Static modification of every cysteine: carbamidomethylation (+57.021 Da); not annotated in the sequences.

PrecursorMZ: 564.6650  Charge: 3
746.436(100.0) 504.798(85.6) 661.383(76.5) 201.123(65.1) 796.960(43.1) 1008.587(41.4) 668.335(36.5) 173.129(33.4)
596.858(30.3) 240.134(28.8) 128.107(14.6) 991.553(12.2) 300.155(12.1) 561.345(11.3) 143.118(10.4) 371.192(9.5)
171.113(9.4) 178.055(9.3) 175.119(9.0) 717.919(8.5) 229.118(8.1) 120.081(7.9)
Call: VTGIEAIPLAELGRPR (99%)
Formula: C75H130N22O22
Calculated monoisotopic mass: 1690.9730 Da
Mass error: +0.1 ppm
Intensity explained: 88%
Backbone bonds with an ion: 8 of 15
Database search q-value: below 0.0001
Protein: Cobaltochelatase subunit CobN (cobN, A0A9R0P3W8)
Protein's organism: Amycolatopsis mediterranei
Neutral mass: 1690.973 Da
Assigned peaks: internal GI-CO = 143.118, internal GI = 171.113, a2 = 173.129, y1 = 175.119, b2 = 201.123, b3-H2O = 240.134, internal GIE = 300.155, internal GIEA = 371.192, y9 2+ = 504.798, y10 2+ = 561.345, y11 2+ = 596.858, y12 2+ = 661.383, y13 2+ = 717.919, y14 2+ = 746.436, y15 2+ = 796.960, y9-NH3 = 991.553, y9 = 1008.587

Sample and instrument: Species of origin: Amycolatopsis mediterranei S699. Sample conditions: material: cells. Protein digestion was performed with trypsin. Instrument | Q Exactive.